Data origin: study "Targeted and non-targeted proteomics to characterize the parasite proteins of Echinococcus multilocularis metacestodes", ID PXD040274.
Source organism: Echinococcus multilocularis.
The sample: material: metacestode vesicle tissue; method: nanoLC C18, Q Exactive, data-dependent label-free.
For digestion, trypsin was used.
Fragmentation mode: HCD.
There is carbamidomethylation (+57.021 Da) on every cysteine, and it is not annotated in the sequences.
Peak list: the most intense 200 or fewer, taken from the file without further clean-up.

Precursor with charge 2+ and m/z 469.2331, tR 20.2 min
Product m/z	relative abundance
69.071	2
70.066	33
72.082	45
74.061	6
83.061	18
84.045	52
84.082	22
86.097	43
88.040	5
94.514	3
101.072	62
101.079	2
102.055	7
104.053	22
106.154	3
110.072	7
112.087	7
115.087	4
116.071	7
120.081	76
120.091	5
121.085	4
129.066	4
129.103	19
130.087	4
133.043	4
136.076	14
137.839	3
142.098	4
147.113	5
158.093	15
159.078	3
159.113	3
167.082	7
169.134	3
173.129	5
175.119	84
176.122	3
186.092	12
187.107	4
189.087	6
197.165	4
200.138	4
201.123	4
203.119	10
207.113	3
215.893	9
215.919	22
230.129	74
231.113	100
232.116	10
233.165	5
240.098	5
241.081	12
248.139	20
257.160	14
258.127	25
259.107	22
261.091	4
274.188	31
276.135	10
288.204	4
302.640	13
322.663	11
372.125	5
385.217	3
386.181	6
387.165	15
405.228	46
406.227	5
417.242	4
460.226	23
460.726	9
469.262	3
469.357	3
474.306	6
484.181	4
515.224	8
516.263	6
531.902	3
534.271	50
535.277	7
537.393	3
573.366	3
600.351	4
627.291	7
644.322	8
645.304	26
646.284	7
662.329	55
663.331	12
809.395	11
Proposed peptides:
  QFQEMVR	0.99
Formula: C40H64N12O12S; Calculated mass: 936.4487 Da; Mass error: +3.1 ppm; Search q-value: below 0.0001; Source protein: Proteinase inhibitor I25 cystatin (EmuJ_000849600, A0A068Y8P6); Neutral mass: 936.452 Da; Residues the ladder does not order: none
Peaks accounted for: 72.082: imm. V; 84.045: imm. E-H2O; 101.072: a1; 102.055: imm. E; 104.053: imm. M; 112.087: imm. R-NH3; 120.081: imm. F; 121.085: imm. F iso1; 158.093: y1-NH3; 175.119: y1; 176.122: y1 iso1; 248.139: a2; 257.160: y2-NH3; 258.127: b2-H2O; 259.107: b2-NH3; 261.091: internal EM; 274.188: y2; 276.135: b2; 322.663: y5-H2O++; 386.181: b3-H2O; 387.165: b3-NH3; 405.228: y3; 406.227: y3 iso1; 460.226: prec-H2O++; 460.726: prec-H2O++ iso1; 515.224: b4-H2O; 516.263: y4-H2O; 534.271: y4; 535.277: y4 iso1; 644.322: y5-H2O; 645.304: y5-NH3; 662.329: y5; 663.331: y5 iso1; 809.395: y6